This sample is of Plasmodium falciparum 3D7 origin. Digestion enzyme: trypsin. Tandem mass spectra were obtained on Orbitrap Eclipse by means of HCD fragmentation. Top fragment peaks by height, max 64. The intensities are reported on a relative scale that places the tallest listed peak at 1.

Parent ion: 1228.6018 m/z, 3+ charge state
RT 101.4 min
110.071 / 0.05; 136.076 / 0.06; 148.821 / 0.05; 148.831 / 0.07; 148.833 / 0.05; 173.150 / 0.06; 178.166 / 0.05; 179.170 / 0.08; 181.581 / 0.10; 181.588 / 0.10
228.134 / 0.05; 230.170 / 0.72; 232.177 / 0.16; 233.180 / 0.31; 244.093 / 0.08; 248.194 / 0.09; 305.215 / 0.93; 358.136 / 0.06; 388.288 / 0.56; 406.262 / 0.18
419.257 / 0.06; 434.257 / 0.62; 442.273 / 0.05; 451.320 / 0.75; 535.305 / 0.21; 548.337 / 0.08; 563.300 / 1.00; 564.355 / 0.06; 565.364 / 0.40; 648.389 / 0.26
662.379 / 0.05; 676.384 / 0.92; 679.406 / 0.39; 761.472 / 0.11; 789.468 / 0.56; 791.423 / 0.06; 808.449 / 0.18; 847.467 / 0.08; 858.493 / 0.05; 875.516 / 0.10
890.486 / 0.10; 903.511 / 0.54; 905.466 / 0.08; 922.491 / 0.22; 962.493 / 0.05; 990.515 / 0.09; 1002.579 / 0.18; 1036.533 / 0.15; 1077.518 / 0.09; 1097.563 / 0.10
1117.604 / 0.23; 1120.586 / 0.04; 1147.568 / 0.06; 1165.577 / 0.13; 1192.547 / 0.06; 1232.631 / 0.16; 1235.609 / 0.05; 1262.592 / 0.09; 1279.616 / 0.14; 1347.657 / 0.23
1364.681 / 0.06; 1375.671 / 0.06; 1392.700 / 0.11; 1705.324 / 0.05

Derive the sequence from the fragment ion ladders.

Given a precursor m/z of 1228.6018 and a charge of 3+, the neutral mass equals 3682.784 Da.

y ions read from the C-terminal end; the starting point is water plus a proton (19.018):
y1 451.320: +432.302 = K(+304.21)
y2 565.364: +114.044 = N
y3 679.406: +114.042 = N
y4 808.449: +129.043 = E
y5 922.491: +114.042 = N
y6 1036.533: +114.042 = N
y7 1165.577: +129.044 = E
y8 1279.616: +114.039 = N
y9 1392.700: +113.084 = L/I
Whole peptide (MH+) minus the last y ion: 2291.09 = a gap that this step does not resolve

b ladder, starting at 1.007 for a proton, read from the N-terminus:
b1 434.257: +433.250 = E with the terminal +304.21
b2 563.300: +129.043 = E
b3 676.384: +113.084 = L/I
b4 789.468: +113.084 = L/I
b5 903.511: +114.043 = N
b6 1002.579: +99.068 = V
b7 1117.604: +115.025 = D
b8 1232.631: +115.027 = D
b9 1347.657: +115.026 = D

Between the cleavages of b 1347.657 and y 1392.700, by the precursor mass: 944.44 = a gap that this step does not resolve

Partial sequence: [TMTpro]-EELLNVDDD{944.44}LNENNENNK[TMTpro]. Mass does not tell L from I, so L stands for either.

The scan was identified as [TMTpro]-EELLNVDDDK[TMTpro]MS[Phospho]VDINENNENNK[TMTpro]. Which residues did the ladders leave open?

K[TMTpro]MS[Phospho]VD accounts for the 944.44 gap (calc. 944.436).
The peptide's calculated mass is 3682.786 Da.

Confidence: 0.99
Peak annotations:
internal LN: 228.134
internal NE: 244.093
tag ion: 305.215
internal NEN: 358.136
a_1: 406.262
b_1: 434.257
y_1: 451.320
a_2: 535.305
y_2-NH3: 548.337
b_2: 563.300
y_2: 565.364
a_3: 648.389
y_3-NH3: 662.379
b_3: 676.384
y_3: 679.406
a_4: 761.472
b_4: 789.468
y_4-NH3: 791.423
y_4: 808.449
a_5: 875.516
b_10++: 890.486
b_5: 903.511
y_5-NH3: 905.466
y_5: 922.491
b_12-H3PO4++: 990.515
b_6: 1002.579
y_6: 1036.533
b_14-H3PO4++: 1097.563
b_7: 1117.604
y_7-H2O: 1147.568
y_7: 1165.577
b_8: 1232.631
y_8-NH3: 1262.592
y_8: 1279.616
b_9: 1347.657
y_9-NH3: 1375.671
y_9: 1392.700